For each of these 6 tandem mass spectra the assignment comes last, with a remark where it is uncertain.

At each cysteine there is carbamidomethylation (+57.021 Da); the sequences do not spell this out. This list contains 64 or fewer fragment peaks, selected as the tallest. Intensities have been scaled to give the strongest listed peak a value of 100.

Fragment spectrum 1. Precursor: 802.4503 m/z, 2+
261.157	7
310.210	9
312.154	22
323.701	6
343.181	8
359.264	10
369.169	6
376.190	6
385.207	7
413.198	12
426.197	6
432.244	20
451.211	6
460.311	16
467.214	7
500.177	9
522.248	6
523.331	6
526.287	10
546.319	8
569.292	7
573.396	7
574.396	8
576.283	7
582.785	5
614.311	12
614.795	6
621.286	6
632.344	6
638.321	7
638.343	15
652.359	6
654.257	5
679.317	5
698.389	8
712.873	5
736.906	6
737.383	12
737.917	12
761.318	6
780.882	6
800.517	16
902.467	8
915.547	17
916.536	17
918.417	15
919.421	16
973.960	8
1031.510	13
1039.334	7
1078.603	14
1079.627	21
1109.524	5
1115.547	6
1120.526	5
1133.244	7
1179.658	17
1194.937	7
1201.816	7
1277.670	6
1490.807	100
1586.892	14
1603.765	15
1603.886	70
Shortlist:
1. IPVDTYN[+0.9840]NILTVLK | 0.95
Marked peaks: 310.210: b3, 312.154: int. PVD, 359.264: y3, 413.198: int. PVDT, 460.311: y4, 526.287: b5, 573.396: y5, 736.906: y13-H2O++, 800.517: y7, 915.547: y8, 918.417: b8, 919.421: b8 iso1, 1031.510: b9, 1078.603: y9, 1179.658: y10, 1277.670: y11-NH3, 1490.807: y13, 1603.886: prec

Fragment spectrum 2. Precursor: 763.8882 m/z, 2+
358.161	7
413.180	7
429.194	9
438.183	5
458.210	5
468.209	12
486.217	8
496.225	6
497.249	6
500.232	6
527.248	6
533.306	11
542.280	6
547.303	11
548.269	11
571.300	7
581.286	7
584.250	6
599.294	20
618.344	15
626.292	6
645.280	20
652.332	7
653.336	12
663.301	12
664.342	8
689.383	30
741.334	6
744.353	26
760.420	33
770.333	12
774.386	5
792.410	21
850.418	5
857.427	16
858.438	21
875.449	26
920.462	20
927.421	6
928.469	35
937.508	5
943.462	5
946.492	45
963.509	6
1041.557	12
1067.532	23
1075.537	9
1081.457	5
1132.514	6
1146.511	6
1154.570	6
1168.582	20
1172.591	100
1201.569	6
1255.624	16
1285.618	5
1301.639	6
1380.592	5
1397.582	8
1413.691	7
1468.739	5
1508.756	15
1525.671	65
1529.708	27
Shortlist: none found

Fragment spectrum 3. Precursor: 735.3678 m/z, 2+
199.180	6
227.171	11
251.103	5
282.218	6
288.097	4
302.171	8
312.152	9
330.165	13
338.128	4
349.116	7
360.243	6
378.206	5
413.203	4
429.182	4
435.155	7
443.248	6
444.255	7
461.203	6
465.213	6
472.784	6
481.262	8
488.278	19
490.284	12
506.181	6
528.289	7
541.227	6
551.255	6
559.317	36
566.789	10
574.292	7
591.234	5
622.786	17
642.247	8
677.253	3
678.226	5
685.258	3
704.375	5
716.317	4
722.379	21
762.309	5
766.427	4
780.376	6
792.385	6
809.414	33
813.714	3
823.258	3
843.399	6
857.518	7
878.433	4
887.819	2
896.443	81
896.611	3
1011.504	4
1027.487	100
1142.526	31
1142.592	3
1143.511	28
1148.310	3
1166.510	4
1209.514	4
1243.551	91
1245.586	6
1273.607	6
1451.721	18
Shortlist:
1. ILTDMSSYAEALR | 0.99
Marked peaks: 199.180: a2, 227.171: b2, 251.103: int. SY, 312.152: int. LTD-H2O, 330.165: int. LTD, 435.155: int. TDMS, 443.248: b4, 461.203: int. LTDM, 488.278: y4, 559.317: y5, 574.292: b5, 704.375: y6-H2O, 722.379: y6, 792.385: y7-NH3, 809.414: y7, 878.433: y8-H2O, 896.443: y8, 1027.487: y9, 1142.526: y10, 1243.551: y11

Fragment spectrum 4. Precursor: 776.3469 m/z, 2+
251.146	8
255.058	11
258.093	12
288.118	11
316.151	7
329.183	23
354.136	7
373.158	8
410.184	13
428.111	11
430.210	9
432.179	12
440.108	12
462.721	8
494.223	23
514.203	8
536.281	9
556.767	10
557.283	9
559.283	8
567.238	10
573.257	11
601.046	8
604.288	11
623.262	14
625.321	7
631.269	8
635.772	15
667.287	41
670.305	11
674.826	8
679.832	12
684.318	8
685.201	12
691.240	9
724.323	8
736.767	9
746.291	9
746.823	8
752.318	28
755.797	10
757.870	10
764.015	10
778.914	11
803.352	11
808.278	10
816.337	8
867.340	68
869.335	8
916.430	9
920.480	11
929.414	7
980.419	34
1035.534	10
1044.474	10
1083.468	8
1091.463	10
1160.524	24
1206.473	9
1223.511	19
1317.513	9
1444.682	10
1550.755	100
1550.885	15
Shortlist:
1. SLQDQLDEEM[+15.9949]EAK | 0.99
Marked peaks: 329.183: b3, 494.223: y4, 623.262: y5, 667.287: y11-H2O++, 724.323: y12-NH3++, 752.318: y6, 867.340: y7, 929.414: b8, 980.419: y8, 1091.463: y9-NH3, 1206.473: y10-NH3, 1223.511: y10, 1317.513: b11-NH3

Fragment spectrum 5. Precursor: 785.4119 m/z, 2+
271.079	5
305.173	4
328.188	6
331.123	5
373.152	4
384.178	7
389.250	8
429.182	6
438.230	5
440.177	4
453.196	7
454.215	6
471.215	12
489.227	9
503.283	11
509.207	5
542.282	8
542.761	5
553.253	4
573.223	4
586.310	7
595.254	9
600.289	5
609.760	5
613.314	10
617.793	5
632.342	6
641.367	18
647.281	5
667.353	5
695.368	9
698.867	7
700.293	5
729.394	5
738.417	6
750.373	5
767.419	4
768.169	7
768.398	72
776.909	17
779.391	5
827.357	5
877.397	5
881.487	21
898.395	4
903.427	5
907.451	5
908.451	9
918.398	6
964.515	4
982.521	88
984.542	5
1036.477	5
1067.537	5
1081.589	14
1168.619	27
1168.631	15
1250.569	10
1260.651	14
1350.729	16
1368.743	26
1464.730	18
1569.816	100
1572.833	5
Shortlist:
1. NSSLSVTLHQDQLK | 0.99
Marked peaks: 471.215: b5-H2O, 489.227: b5, 503.283: y4, 509.207: int. HQDQ, 641.367: y11++, 768.398: y6, 776.909: prec-NH3++, 881.487: y7, 964.515: y8-H2O, 982.521: y8, 1067.537: b10, 1081.589: y9, 1168.631: y10, 1350.729: y12-H2O, 1368.743: y12, 1569.816: prec

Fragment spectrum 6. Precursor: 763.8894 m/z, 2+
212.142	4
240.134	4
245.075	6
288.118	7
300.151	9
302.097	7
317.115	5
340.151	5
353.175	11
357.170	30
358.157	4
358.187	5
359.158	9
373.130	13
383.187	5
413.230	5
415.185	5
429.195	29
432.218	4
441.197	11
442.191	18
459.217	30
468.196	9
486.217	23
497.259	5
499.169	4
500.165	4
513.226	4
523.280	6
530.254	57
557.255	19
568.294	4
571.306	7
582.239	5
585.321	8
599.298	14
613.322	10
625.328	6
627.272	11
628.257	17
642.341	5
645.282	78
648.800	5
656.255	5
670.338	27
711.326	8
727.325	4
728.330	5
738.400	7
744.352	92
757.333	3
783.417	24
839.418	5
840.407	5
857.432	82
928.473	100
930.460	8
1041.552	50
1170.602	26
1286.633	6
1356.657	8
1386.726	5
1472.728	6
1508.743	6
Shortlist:
1. GLADELALVDADT[-18.0106]NK | 0.55
2. GLADELALVDAD[-18.0106]TNK | 0.35
These differ only in where the modification sits.
Marked peaks for the first candidate: 245.075: int. DE, 300.151: int. LAD, 302.097: int. DAD, 340.151: int. DEL-H2O, 357.170: b4, 358.157: int. DEL, 429.195: int. LADE, 442.191: y4-NH3, 459.217: y4, 486.217: b5, 513.226: y5-NH3, 530.254: y5, 571.306: a6, 599.298: b6, 627.272: y6-H2O, 628.257: y6-NH3, 642.341: a7, 645.282: y6, 670.338: b7, 727.325: y7-NH3, 744.352: y7, 783.417: b8, 839.418: y8-H2O, 840.407: y8-NH3, 857.432: y8, 928.473: y9, 1041.552: y10, 1170.602: y11, 1356.657: y13

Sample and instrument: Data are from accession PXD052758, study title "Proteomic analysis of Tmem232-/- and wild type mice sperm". The biological source of the sample is Mus musculus. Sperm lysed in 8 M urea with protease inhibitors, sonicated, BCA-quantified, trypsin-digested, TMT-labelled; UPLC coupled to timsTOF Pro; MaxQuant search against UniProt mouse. Enzyme used for proteolysis: trypsin. Mass spectrometer: timsTOF Pro. Processing: isotope clusters collapsed and converted to charge 1; other peaks left as measured.